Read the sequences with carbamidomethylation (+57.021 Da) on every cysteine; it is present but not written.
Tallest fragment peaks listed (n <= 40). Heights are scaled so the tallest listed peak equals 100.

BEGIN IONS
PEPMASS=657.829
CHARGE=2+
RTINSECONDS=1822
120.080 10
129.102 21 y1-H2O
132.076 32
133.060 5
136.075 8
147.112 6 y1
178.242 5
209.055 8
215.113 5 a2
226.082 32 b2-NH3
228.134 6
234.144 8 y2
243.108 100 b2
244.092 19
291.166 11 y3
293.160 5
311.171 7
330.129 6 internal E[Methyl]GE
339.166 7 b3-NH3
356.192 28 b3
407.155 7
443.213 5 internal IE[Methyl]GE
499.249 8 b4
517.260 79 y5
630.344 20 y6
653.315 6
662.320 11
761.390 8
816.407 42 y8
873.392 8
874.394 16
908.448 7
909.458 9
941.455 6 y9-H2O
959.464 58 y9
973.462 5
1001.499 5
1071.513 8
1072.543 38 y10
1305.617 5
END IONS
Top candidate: NQIE[Methyl]GELPEGSK (probable)
Modifications: methylation on E4; Intensity explained: 70%; Bonds covered: 8 of 11; Species: Prevotella intermedia; Neutral mass: 1313.643 Da; Residues the ladder does not order: N1-Q2, G5-E6, P8-E9

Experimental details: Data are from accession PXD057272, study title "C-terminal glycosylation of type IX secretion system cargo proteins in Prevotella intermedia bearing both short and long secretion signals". Sample source (organism): Prevotella intermedia ATCC 25611 = DSM 20706. Conditions of this sample: strain: ATCC 25611; medium: brain-heart infusion and tryptic soy broth with hemin, vitamin K and cysteine; time: 24 h growth. Peptides were produced with trypsin as the protease. Instrument used: Orbitrap Fusion Lumos. Fragmentation used: HCD.